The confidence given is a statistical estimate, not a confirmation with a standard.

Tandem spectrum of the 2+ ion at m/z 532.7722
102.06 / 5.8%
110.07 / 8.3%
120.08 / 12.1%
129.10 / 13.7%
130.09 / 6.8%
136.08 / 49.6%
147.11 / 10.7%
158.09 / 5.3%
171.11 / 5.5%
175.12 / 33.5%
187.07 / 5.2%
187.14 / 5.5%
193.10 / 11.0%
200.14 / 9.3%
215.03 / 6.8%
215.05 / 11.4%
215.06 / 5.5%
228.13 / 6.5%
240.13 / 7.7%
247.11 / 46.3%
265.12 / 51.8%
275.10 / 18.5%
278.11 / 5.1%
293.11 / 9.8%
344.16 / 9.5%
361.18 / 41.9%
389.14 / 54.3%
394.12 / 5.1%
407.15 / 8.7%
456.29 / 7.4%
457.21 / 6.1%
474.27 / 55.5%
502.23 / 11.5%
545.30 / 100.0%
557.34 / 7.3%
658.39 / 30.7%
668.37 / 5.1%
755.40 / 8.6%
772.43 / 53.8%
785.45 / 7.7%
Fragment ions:
- a1, 102.06
- Imm-Y, 136.08
- y1-NH3, 158.09
- int. LG, 171.11
- y1, 175.12
- int. GE, 187.07
- int. NL-CO, 200.14
- int. NL, 228.13
- a2, 265.12
- b2-H2O, 275.10
- int. YN, 278.11
- b2, 293.11
- y3-NH3, 344.16
- y3, 361.18
- b3-H2O, 389.14
- b3, 407.15
- y4, 474.27
- b4-H2O, 502.23
- y5, 545.30
- y6, 658.39
- y7-NH3, 755.40
- y7, 772.43
Best match: EYNLALGER
ID confidence: secure, 99%
Modified residues: none; Molecular formula: C46H73N13O16; Mass error: +0.0 ppm; Bond coverage: 6 of 8; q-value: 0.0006

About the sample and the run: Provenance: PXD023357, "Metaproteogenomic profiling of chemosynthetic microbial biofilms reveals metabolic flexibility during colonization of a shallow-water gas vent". Digestion was done with trypsin.